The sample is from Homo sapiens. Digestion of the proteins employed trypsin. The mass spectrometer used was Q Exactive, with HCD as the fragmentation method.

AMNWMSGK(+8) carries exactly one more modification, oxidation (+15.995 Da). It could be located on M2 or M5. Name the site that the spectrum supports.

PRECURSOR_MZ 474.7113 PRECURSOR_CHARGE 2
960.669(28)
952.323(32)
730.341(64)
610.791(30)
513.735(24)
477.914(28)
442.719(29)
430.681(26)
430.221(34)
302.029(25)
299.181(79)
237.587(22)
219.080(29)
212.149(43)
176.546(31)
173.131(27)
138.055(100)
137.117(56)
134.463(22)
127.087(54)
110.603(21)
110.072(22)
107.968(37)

M2, not M5, is consistent with b(2) at 219.080, y(4) at 430.221 and y(6) at 730.341. The modification is placed on M2, which gives AM(ox)NWMSGK(+8).

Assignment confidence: high
Peak identities: 212.149 y(2), 299.181 y(3), 430.221 y(4), 730.341 y(6), 219.080 b(2), 137.117 y(1)-H2O, 430.681 y(7)-NH3²⁺